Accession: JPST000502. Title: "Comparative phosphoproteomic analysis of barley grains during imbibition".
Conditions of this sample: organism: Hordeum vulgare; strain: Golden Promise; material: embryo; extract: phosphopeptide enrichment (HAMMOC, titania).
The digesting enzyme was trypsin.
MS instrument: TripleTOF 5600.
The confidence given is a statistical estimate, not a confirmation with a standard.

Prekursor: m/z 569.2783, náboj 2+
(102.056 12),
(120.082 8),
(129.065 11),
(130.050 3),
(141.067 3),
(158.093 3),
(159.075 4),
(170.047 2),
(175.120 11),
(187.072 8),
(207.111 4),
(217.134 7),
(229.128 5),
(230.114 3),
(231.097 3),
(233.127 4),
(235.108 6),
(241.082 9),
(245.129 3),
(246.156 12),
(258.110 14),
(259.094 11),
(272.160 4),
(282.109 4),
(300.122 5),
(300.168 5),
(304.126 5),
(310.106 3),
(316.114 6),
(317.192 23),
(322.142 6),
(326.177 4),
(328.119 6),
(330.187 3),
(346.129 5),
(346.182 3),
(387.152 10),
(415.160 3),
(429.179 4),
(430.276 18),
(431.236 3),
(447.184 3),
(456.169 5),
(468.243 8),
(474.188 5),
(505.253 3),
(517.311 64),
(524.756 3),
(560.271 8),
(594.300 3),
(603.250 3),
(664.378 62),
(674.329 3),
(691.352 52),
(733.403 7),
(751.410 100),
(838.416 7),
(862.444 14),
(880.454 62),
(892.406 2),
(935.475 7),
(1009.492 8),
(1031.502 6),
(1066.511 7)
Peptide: AGEESFSLAAR
Estimated probability: 99%
Molecular formula: C48H76N14O18
Calculated monoisotopic mass: 1136.5462 Da
Intensity explained: 76%
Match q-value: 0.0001
Observed mass: 1136.542 Da
Residues the ladder does not order: none
Identified fragments:
(102.056 12) immonium E,
(120.082 8) immonium F,
(129.065 11) b2,
(130.050 3) unassigned,
(141.067 3) unassigned,
(158.093 3) y1-17,
(159.075 4) unassigned,
(170.047 2) unassigned,
(175.120 11) y1,
(187.072 8) internal GE,
(207.111 4) unassigned,
(217.134 7) unassigned,
(229.128 5) y2-17,
(230.114 3) a3,
(231.097 3) internal EE-28,
(233.127 4) unassigned,
(235.108 6) internal SF,
(241.082 9) internal EE-18,
(245.129 3) unassigned,
(246.156 12) y2,
(258.110 14) b3,
(259.094 11) internal EE,
(272.160 4) internal SLA,
(282.109 4) unassigned,
(300.122 5) unassigned,
(300.168 5) y3-17,
(304.126 5) unassigned,
(310.106 3) unassigned,
(316.114 6) internal GEE,
(317.192 23) y3,
(322.142 6) internal SFS,
(326.177 4) unassigned,
(328.119 6) unassigned,
(330.187 3) unassigned,
(346.129 5) unassigned,
(346.182 3) unassigned,
(387.152 10) b4,
(415.160 3) unassigned,
(429.179 4) unassigned,
(430.276 18) y4,
(431.236 3) unassigned,
(447.184 3) unassigned,
(456.169 5) b5-18,
(468.243 8) unassigned,
(474.188 5) b5,
(505.253 3) y9^2,
(517.311 64) y5,
(524.756 3) y10-18^2,
(560.271 8) precursor-18^2,
(594.300 3) unassigned,
(603.250 3) b6-18,
(664.378 62) y6,
(674.329 3) unassigned,
(691.352 52) unassigned,
(733.403 7) y7-18,
(751.410 100) y7,
(838.416 7) unassigned,
(862.444 14) y8-18,
(880.454 62) y8,
(892.406 2) b9,
(935.475 7) unassigned,
(1009.492 8) y9,
(1031.502 6) unassigned,
(1066.511 7) y10